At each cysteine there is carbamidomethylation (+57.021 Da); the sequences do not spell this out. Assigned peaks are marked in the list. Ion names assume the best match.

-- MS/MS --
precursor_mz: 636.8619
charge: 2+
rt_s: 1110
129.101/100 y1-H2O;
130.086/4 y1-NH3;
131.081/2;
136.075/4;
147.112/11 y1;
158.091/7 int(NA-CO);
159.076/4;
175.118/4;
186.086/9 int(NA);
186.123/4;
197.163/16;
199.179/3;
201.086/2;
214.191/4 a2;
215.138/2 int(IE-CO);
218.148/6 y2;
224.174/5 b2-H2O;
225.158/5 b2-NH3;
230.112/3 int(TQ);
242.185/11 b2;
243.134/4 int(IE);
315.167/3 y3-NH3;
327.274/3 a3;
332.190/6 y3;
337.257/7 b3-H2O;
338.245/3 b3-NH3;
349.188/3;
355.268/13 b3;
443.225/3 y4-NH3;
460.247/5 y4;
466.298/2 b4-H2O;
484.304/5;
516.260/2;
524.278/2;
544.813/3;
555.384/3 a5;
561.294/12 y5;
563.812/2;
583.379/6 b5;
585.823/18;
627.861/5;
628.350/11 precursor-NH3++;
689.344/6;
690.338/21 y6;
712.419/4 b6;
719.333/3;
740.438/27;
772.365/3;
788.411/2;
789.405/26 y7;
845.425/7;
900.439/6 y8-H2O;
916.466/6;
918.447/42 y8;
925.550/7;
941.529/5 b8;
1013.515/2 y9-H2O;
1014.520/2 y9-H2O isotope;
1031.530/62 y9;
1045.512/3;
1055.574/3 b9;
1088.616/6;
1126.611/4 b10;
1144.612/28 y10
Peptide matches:
1. KLIEVETQNAK - almost certain, 99%
Formula: C55H97N15O19
Monoisotopic mass: 1271.7085 Da
Mass error: +0.6 ppm
Backbone bonds with an ion: 10 of 10
Protein match: Regulator of spindle assembly protein 2 (rsa-2, G5EFV3)
Protein positions: 293-303

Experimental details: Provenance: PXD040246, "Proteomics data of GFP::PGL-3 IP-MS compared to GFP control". Organism: Caenorhabditis elegans. Conditions of this sample: material: embryos; treatment: heat stress (26 °C); extract: GFP-Trap immunoprecipitation. For digestion, trypsin was used. The instrument in this experiment was Orbitrap Exploris 480; ions were fragmented by HCD.